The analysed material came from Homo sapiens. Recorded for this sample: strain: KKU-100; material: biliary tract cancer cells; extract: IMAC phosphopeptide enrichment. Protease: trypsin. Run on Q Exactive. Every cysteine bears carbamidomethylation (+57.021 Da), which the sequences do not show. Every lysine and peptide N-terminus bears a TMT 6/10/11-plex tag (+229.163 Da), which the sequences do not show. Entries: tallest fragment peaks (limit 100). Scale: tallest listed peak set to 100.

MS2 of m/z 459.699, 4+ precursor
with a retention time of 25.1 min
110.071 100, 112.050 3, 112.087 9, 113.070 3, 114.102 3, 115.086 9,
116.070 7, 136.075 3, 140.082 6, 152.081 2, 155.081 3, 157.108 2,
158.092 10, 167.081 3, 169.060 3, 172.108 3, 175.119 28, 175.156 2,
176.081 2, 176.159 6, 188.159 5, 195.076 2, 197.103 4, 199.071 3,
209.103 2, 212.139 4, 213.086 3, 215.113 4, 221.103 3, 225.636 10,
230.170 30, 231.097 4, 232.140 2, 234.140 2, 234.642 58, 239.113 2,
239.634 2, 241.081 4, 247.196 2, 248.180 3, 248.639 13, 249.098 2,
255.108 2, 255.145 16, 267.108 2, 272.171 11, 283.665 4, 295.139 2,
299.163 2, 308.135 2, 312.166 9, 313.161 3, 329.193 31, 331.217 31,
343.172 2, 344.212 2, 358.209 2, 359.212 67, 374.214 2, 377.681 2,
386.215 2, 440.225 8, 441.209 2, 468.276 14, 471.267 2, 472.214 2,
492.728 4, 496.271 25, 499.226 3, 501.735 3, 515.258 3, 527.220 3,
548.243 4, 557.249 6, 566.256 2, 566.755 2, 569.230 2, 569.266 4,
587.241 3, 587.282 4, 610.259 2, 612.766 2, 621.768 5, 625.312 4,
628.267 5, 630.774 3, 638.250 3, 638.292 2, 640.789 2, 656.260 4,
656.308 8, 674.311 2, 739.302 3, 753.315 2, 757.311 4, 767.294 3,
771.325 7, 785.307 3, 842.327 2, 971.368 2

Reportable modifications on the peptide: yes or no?
Yes. The peptide carries the following: phosphorylation on S8.

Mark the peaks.
175.119 = y1 +R | 272.171 = y2 +P | 329.193 = y3 +G | 587.282 = y5 +EE | 359.212 = b1 +E | 496.271 = b2 +H | 248.639 = b2++ | 625.312 = b3 +E | 313.161 = b3++ | 377.681 = b4++ +E | 157.108 = y1-H2O | 158.092 = y1-NH3 | 255.145 = y2-NH3 | 312.166 = y3-NH3 | 440.225 = y4-H2O | 441.209 = y4-NH3 | 569.266 = y5-H2O | 771.325 = y7-H3PO4 | 492.728 = y9-H3PO4++ | 557.249 = y10-H3PO4++ | 621.768 = y11-H3PO4++ | 239.634 = b2-H2O++ | 640.789 = b9-H3PO4++ | 331.217 = a1 | 468.276 = a2 | 155.081 = internal GP | 239.113 = internal HE-CO | 249.098 = internal HE-H2O | 267.108 = internal HE | 343.172 = internal EGR | 472.214 = internal EEGR | 110.071 = immonium H | 112.087 = immonium R-NH3 | 230.170 = intact tag

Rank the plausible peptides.
EHEEGRDS(+79.97)EEGPR (0.99)